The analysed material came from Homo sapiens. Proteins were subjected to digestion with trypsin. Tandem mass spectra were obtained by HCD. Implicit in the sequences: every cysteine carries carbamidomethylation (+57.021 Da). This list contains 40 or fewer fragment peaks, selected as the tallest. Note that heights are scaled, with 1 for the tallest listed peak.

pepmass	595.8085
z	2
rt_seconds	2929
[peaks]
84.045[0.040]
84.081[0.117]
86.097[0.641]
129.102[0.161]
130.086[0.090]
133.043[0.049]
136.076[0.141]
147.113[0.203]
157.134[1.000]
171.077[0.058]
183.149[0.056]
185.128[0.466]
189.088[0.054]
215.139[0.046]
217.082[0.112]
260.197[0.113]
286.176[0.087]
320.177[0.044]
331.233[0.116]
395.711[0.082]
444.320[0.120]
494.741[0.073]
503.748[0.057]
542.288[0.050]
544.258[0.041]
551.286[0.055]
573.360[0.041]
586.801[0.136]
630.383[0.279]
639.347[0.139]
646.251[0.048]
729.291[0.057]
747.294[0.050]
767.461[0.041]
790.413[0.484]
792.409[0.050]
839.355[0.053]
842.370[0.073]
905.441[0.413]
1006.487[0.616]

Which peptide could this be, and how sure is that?
ALTDCGELALK
ID confidence: 99%

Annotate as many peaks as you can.
147.113 -> y1, 260.197 -> y2, 331.233 -> y3, 444.320 -> y4, 573.360 -> y5, 630.383 -> y6, 790.413 -> y7, 395.711 -> y7(2+), 905.441 -> y8, 1006.487 -> y9, 503.748 -> y9(2+), 185.128 -> b2, 286.176 -> b3, 747.294 -> b7, 129.102 -> y1-H2O, 130.086 -> y1-NH3, 494.741 -> y9-H2O(2+), 551.286 -> y10-H2O(2+), 729.291 -> b7-H2O, 842.370 -> b8-H2O, 157.134 -> a2, 586.801 -> precursor-H2O(2+), 189.088 -> internal-TD-CO, 215.139 -> internal-LT, 217.082 -> internal-TD, 84.045 -> immonium E-H2O, 84.081 -> immonium K-NH3, 86.097 -> immonium L/I, 133.043 -> immonium C(cam)